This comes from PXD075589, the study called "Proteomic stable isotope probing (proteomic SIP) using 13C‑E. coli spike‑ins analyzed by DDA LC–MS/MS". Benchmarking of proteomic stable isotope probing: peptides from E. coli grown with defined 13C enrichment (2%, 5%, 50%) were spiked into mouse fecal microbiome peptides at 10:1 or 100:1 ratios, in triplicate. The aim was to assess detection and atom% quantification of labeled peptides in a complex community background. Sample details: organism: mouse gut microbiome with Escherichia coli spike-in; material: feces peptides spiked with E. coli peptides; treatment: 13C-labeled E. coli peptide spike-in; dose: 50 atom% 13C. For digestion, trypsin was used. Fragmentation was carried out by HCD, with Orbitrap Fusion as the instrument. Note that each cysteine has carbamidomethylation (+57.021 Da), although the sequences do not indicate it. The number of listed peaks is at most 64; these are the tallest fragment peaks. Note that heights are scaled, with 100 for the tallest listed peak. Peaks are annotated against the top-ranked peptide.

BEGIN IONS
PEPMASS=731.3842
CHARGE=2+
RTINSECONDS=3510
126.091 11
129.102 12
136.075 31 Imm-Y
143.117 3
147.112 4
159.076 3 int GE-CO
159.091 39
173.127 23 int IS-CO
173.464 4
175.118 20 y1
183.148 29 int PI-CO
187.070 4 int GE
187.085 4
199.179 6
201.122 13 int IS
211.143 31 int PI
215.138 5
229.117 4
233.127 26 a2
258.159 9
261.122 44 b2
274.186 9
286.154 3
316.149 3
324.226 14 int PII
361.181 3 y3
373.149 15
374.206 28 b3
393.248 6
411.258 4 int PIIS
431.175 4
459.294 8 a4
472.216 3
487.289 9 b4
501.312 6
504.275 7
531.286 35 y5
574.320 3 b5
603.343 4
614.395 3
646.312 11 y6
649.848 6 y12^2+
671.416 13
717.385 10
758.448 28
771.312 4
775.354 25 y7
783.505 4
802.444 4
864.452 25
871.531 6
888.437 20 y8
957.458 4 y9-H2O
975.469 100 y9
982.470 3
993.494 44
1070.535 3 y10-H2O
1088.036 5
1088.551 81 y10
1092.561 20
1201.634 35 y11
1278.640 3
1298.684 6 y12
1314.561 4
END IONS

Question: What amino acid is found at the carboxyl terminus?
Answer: R = arginine.

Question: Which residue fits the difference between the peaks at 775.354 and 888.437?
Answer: Peak-to-peak difference 113.083; matches leucine or isoleucine (L/I), residue mass 113.084.

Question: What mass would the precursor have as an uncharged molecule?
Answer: By the relation M = (m/z − 1.00728) × 2, M is 1460.754 Da.

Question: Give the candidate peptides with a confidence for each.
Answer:
1. YPIISIEDGLGER - 0.99

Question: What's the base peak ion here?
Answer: Peak at m/z 975.469, assigned y9: the last 9 residues (SIEDGLGER), charge 1+.